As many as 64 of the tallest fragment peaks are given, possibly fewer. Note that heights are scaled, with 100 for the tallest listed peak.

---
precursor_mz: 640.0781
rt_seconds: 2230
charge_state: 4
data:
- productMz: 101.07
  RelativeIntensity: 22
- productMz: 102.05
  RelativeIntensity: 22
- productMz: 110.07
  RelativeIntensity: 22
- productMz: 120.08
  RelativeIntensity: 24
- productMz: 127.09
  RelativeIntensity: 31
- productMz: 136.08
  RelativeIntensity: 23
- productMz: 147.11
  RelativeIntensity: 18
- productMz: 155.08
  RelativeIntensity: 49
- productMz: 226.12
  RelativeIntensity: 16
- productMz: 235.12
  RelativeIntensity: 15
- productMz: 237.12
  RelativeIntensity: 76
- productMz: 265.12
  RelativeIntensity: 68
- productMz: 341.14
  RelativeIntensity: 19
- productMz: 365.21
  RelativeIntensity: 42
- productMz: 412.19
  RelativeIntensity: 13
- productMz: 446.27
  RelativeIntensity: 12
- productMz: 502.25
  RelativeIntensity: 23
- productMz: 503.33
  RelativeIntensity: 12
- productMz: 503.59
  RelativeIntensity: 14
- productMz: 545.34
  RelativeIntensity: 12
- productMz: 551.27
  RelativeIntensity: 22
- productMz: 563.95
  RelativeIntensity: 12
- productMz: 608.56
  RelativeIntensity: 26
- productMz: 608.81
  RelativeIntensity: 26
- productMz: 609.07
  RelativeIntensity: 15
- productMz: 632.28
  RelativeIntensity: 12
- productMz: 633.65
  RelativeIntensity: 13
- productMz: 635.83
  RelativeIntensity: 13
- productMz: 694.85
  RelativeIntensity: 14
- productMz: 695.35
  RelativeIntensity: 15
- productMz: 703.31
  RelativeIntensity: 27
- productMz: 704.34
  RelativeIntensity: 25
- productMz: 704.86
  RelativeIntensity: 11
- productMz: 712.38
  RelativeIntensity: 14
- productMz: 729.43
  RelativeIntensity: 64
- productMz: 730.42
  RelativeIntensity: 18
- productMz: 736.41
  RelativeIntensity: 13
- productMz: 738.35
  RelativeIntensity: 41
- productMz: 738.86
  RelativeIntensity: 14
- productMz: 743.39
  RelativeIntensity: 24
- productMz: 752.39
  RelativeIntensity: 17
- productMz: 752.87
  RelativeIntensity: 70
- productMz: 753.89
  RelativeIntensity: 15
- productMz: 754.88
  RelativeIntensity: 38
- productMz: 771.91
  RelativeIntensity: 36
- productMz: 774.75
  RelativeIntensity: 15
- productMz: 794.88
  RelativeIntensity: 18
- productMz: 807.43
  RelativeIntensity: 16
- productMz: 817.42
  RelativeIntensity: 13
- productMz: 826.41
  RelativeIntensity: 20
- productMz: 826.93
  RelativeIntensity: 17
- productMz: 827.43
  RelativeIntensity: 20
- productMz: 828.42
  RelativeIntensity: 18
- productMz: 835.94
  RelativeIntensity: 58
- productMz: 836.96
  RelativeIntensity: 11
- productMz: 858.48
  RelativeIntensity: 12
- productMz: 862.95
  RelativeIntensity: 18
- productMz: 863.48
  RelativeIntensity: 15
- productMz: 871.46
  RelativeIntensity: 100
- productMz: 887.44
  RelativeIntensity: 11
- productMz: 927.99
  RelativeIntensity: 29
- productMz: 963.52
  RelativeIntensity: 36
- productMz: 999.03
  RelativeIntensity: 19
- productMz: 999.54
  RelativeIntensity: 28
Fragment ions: {"147.11": "y1 +K", "503.33": "y4 +SIR", "729.43": "y6 +PE", "365.21": "y6^2", "858.48": "y7 +E", "736.41": "y12^2", "771.91": "y13^2 +A", "835.94": "y14^2 +Q", "871.46": "y15^2 +A", "927.99": "y16^2 +I", "963.52": "y17^2 +A", "999.03": "y18^2 +A", "155.08": "b2 +GP", "226.12": "b3 +A", "341.14": "b4 +D", "632.28": "b7 +GYA", "703.31": "b8 +A", "887.44": "b10 +IA", "826.93": "y14-H2O^2", "827.43": "y14-NH3^2", "862.95": "y15-NH3^2", "127.09": "a2", "635.83": "parent-NH3^4", "101.07": "imm. Q", "102.05": "imm. E", "136.08": "imm. Y", "999.54": "y18^2 M+1"}
Top candidate: GPADGYAAIAQADRLTQEPESIRK
Certainty: very strong, 99%
Molecular formula: C109H177N33O38
Calculated mass: 2556.2932 Da
Intensity explained: 48%
Protein: Clathrin light chain B (CLTB, P09497)
Residues: 82-105
Residues whose order the peaks leave open: G1-P2, G5-Y6, D13-Q17, P19-E20, S21-R23

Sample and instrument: Species sampled: Homo sapiens. The spectra were recorded with HCD fragmentation.